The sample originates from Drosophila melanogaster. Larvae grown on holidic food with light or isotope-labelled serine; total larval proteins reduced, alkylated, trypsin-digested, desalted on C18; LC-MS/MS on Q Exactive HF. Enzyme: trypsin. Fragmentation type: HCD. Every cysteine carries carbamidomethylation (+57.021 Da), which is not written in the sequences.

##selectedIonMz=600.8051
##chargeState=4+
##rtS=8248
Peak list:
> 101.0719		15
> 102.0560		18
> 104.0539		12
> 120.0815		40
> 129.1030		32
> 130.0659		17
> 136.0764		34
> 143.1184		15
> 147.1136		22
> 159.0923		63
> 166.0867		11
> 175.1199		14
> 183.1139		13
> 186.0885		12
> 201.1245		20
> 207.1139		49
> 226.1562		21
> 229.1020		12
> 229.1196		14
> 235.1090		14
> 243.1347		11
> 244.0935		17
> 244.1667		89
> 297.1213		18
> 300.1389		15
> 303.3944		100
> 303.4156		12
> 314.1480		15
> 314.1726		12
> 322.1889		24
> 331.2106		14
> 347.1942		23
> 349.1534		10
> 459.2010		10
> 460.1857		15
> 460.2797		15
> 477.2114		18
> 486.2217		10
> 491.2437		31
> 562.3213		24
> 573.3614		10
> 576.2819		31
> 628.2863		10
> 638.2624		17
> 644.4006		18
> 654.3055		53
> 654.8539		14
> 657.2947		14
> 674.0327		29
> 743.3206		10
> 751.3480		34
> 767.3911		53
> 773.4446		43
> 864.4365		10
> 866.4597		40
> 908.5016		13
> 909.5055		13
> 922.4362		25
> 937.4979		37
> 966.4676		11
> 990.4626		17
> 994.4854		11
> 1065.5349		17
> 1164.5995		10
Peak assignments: 147.1136: y1 +K; 347.1942: y3 +AE; 460.2797: y4 +I; 573.3614: y5 +I; 644.4006: y6 +A; 773.4446: y7 +E; 1065.5349: y18(2+); 628.2863: b5; 743.3206: b6 +D; 129.1030: y1-18; 101.0719: imm(Q); 102.0560: imm(E); 104.0539: imm(M); 159.0923: imm(W)
Leading candidate: RNPEMDKEAQEWIEAIIAEK (90%)
PTMs: none; Monoisotopic mass: 2399.1791 Da; Mass error: +5.1 ppm; Share of listed intensity explained: 21%; Precursor neutral mass: 2399.191 Da; Order not fixed by the main ion series: R1-N2, P3-M5, K7-I13, A18-E19